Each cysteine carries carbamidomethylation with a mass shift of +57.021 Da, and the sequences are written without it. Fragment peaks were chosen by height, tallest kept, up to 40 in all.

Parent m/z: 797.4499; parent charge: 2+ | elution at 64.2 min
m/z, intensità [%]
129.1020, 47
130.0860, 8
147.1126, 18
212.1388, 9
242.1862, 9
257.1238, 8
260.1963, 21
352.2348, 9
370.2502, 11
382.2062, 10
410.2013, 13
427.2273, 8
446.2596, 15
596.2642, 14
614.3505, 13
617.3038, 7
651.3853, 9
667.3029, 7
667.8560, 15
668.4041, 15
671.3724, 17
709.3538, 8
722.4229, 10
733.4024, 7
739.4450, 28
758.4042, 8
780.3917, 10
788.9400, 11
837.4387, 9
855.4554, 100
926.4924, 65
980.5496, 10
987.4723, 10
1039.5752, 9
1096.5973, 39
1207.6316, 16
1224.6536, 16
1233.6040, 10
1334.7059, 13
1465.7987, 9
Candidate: KLQQGIAPSGPAGELK (confident, 99%)
Molecular formula: C70H120N20O22 | Intensity explained: 85% | Cleavages seen: 13 of 15 | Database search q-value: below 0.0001 | Protein: Nucleobindin-2 (Nucb2, P81117) | Species: Mus musculus | Residues whose order the peaks leave open: P11-A12, G13-E14
Annotated peaks: {"y1 +K": 147.1126, "y2 +L": 260.1963, "y4 +GE": 446.2596, "y6 +PA": 614.3505, "y7 +G": 671.3724, "y8 +S": 758.4042, "y9 +P": 855.4554, "y10 +A": 926.4924, "y11 +I": 1039.5752, "y12 +G": 1096.5973, "y13 +Q": 1224.6536, "y15 +LQ": 1465.7987, "y15²⁺": 733.4024, "b2 +KL": 242.1862, "b6": 668.4041, "b7 +A": 739.4450, "b10 +PSG": 980.5496, "b14": 1334.7059, "b14²⁺": 667.8560, "y1-H2O": 129.1020, "y1-NH3": 130.0860, "y9-H2O": 837.4387, "y13-NH3": 1207.6316, "b3-H2O": 352.2348, "b6-NH3": 651.3853, "b7-NH3": 722.4229, "parent-NH3²⁺": 788.9400, "QQ internal": 257.1238, "PSGPA internal": 410.2013, "LQQG internal": 427.2273}

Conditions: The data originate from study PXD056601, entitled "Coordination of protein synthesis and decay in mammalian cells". Species: Mus musculus. Enzyme: trypsin. Spectra were recorded on Orbitrap Exploris 480 using HCD fragmentation.